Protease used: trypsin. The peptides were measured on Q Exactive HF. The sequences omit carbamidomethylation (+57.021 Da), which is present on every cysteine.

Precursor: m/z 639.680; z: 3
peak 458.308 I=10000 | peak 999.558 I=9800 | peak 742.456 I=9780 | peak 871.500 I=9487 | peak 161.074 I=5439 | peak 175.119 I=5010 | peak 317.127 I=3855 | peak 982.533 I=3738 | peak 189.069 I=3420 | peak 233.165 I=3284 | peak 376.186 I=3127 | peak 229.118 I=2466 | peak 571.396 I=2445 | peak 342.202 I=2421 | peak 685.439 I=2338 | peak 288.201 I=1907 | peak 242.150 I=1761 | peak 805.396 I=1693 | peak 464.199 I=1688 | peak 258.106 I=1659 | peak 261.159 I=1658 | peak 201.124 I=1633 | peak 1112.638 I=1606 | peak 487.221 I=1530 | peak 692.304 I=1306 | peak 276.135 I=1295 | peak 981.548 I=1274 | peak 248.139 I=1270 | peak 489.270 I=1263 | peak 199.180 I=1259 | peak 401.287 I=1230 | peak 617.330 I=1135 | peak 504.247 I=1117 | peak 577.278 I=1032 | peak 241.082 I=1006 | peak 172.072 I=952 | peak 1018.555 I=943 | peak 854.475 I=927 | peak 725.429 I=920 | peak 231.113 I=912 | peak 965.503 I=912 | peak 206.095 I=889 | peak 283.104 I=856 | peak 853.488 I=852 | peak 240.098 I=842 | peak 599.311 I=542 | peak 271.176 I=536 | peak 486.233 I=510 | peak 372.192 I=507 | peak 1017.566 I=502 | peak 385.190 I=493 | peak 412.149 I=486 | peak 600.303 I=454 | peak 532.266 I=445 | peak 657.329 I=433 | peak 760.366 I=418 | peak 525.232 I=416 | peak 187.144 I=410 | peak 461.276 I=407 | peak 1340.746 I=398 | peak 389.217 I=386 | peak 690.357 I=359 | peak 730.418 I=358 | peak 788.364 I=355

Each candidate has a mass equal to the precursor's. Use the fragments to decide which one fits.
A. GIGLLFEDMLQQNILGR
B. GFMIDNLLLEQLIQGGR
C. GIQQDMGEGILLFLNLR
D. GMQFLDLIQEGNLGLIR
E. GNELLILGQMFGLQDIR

Candidate D, GMQFLDLIQEGNLGLIR. Matched fragment ions of the b and y series: 3 for A, 1 for B, 2 for C, 17 for D and 3 for E.

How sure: 99%
Identified fragments: 175.119 y1+ | 288.201 y2+ | 401.287 y3+ | 458.308 y4+ | 571.396 y5+ | 685.439 y6+ | 742.456 y7+ | 871.500 y8+ | 999.558 y9+ | 1112.638 y10+ | 1340.746 y12+ | 189.069 b2+ | 317.127 b3+ | 464.199 b4+ | 577.278 b5+ | 692.304 b6+ | 805.396 b7+ | 271.176 y2-NH3+ | 725.429 y7-NH3+ | 853.488 y8-H2O+ | 854.475 y8-NH3+ | 981.548 y9-H2O+ | 982.533 y9-NH3+ | 788.364 b7-NH3+ | 161.074 a2+ | 172.072 internal GN | 201.124 internal LD-CO | 229.118 internal LD | 233.165 internal FL-CO | 240.098 internal QE-H2O | 242.150 internal IQ | 248.139 internal QF-CO | 258.106 internal QE | 261.159 internal FL | 276.135 internal QF | 342.202 internal LDL | 376.186 internal FLD | 389.217 internal QFL | 489.270 internal FLDL | 504.247 internal QFLD